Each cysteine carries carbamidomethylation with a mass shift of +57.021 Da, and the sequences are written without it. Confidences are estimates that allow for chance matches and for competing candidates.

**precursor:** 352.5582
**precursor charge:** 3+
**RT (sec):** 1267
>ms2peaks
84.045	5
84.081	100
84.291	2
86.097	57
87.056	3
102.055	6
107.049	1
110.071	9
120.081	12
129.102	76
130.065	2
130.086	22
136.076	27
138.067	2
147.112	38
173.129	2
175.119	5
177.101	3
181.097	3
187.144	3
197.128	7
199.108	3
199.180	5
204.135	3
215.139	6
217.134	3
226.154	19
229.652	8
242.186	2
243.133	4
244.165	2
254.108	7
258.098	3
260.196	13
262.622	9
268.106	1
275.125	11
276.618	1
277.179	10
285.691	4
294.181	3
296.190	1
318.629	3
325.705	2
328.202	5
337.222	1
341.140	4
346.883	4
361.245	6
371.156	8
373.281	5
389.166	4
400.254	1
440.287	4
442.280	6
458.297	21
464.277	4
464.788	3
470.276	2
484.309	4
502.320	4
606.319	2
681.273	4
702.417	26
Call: KPKPFPTLK
Est. probability: 0.99
Not ruled out: none
Elemental formula: C52H86N12O11 | Error: -1.1 ppm | Backbone bonds with an ion: 6 of 8 | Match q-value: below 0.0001 | Source protein: Thymidylate synthase (100122819, A0A7M7G7K6) | Precursor neutral mass: 1054.653 Da | Stretches of unproven order: K1-P2, P4-F5
What each peak is:
  147.11 y1
  260.20 y2
  361.25 y3
  458.30 y4
  229.65 y4^2+
  702.42 y6
  226.15 b2
  129.10 y1-18
  130.09 y1-17
  242.19 y2-18
  440.29 y4-18
  294.18 y5-18^2+
  337.22 b3-17
  346.88 precursor-17^3+
  470.28 int(PKPF)
  84.08 imm. K-17
  86.10 imm. L/I
  120.08 imm. F

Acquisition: Species of origin: Nasonia vitripennis. Protease used: trypsin. Measurements were performed with Q Exactive HF as the instrument.